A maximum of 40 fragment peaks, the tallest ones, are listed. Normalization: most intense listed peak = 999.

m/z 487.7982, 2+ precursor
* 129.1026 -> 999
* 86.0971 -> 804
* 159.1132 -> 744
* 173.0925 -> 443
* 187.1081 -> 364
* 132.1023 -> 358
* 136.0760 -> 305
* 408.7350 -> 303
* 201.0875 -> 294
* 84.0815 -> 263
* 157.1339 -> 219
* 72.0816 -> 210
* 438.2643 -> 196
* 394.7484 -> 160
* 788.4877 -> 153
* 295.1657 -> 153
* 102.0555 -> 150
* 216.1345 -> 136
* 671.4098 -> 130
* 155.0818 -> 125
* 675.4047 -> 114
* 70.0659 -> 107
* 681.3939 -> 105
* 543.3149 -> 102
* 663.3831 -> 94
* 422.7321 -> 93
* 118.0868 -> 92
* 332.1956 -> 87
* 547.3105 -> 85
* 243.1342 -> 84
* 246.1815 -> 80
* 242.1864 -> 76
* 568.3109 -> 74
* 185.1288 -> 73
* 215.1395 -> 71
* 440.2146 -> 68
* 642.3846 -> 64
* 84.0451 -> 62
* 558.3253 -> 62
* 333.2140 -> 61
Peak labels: 118.0868 -> y1 +V, 246.1815 -> y2 +K, 333.2140 -> y3 +S, 547.3105 -> y5 +DV, 675.4047 -> y6 +K, 788.4877 -> y7 +L, 394.7484 -> y7^2, 187.1081 -> b2 +SV, 543.3149 -> b5 +LKD, 642.3846 -> b6 +V, 159.1132 -> a2, 72.0816 -> imm V, 84.0815 -> imm K-NH3, 86.0971 -> imm L/I
Plausible peptides:
#1 SVLKDVSKV (high)
Elemental formula: C43H79N11O14; Calculated monoisotopic mass: 973.5808 Da; Error: +1.1 ppm; Cleavages seen: 7 of 8; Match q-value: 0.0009; Source protein: Lysine-specific demethylase 3B (KDM3B, Q7LBC6); Taxon: Homo sapiens; Neutral mass: 973.582 Da; Residues whose order the peaks leave open: S1-V2

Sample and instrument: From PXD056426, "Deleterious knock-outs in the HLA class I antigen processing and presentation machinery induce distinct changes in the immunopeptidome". Material from Homo sapiens was analysed. Conditions of this sample: strain: HAP1; material: cultured cells; extract: HLA class I immunopeptides (W6/32 immunoprecipitation). The analysis was done without digesting the sample with a protease. The peptide ions were fragmented by HCD; the mass spectrometer was Q Exactive HF.